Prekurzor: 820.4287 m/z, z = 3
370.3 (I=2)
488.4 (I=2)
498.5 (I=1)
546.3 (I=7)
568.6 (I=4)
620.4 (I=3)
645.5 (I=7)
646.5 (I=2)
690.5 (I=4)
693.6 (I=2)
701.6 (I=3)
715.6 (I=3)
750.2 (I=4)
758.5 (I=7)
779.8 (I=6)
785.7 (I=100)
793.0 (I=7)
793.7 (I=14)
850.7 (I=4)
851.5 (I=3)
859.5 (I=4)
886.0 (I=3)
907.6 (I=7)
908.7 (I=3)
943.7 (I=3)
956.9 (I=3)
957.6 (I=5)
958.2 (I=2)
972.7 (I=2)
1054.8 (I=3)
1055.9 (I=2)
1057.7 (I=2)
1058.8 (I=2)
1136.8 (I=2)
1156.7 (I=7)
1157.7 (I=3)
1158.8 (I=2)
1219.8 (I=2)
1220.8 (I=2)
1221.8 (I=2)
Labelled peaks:
ion	m/z
b7-H2O	793.7
y6	645.5
y7	758.5
y5	546.3
b17^2	957.6
b12^2	701.6
y9	943.7
y6 M+1	646.5
y10	1058.8
Top candidate: GKLFVEHGQEIYN(deam)GQIVGLNSR
Chance of being right: 60%
Other contenders: GKLFVEHGQ(deam)EIYNGQIVGLNSR, probability 15%; GKLFVEHGQEIYNGQIVGLNSR via the M+1 peak, probability 5%

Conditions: Proteins were cut into peptides with trypsin. Recorded on LTQ Orbitrap Velos. Fragment tolerance: 0.5 m/z.